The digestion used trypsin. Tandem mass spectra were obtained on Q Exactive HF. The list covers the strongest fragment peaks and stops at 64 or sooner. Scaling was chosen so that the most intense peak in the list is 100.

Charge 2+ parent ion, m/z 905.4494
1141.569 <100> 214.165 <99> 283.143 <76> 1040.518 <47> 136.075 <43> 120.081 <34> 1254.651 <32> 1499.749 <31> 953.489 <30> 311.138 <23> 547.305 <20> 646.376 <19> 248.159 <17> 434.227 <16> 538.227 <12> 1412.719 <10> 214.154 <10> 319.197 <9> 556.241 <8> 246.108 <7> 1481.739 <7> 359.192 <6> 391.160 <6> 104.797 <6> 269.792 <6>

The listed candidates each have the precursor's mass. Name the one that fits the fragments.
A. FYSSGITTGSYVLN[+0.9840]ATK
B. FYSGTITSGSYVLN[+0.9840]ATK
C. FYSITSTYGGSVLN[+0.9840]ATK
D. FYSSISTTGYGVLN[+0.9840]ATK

Candidate B: FYSGTITSGSYVLN[+0.9840]ATK. b and y ions that find a matching peak: 9 for A, 13 for B, 8 for C and 8 for D.

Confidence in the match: very high
Ions assigned: y11 at 1141.57; a2 at 283.14; y10 at 1040.52; imm(Y) at 136.08; imm(F) at 120.08; y12 at 1254.65; y15 at 1499.75; y9 at 953.49; b2 at 311.14; y5 at 547.31; y6 at 646.38; y2 at 248.16; y4 at 434.23; b5-H2O at 538.23; y14 at 1412.72; y3 at 319.20; b5 at 556.24; SGT internal at 246.11; y15-H2O at 1481.74; SGTI internal at 359.19